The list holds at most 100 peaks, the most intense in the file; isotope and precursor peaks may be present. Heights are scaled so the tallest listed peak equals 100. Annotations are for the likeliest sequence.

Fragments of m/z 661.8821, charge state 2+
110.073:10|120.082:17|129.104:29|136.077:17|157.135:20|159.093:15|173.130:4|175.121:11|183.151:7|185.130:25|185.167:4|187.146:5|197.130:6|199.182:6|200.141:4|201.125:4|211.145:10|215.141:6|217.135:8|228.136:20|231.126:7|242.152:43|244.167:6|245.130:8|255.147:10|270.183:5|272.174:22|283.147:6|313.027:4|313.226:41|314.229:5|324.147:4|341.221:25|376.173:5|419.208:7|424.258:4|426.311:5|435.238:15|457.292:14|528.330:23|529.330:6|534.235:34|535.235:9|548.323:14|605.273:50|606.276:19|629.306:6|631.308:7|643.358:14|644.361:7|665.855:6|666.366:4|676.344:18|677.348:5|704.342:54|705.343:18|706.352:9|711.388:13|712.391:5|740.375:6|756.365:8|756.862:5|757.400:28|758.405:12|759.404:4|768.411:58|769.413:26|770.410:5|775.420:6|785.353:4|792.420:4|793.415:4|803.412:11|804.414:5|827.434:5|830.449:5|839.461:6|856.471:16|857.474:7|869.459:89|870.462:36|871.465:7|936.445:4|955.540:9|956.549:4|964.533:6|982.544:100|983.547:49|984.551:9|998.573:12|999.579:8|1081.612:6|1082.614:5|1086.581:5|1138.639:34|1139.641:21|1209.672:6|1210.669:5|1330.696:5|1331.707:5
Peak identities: 982.544 y8; 869.459 y7; 768.411 y6; 983.547 y8 iso1; 242.152 b3; 313.226 a4; 870.462 y7 iso1; 1138.639 y10; 769.413 y6 iso1; 185.130 b2; 341.221 b4; 272.174 y2; 1139.641 y10 iso1; 228.136 int(AGV); 157.135 a2; 136.077 Imm-Y; 435.238 y3; 548.323 y4; 711.388 y5; 175.121 y1; 255.147 y2-NH3; 984.551 y8 iso2; 871.465 y7 iso2; 964.533 y8-H2O; 197.130 int(LT-H2O); 1081.612 y9; 1209.672 y11; 215.141 int(LT); 187.146 int(LT-CO); 314.229 a4 iso1; 712.391 y5 iso1; 770.410 y6 iso2; 270.183 int(GVL); 1082.614 y9 iso1; 1210.669 y11 iso1
Plausible peptides:
* LAGVLTGYIYPR (99%)
Monoisotopic mass: 1321.7394 Da
Matched intensity: 54%
Bonds covered: 11 of 11
Protein's organism: Homo sapiens
Neutral mass: 1321.750 Da
Stretches of unproven order: none

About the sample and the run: Organism of origin: Homo sapiens. Tandem mass spectra were obtained by HCD.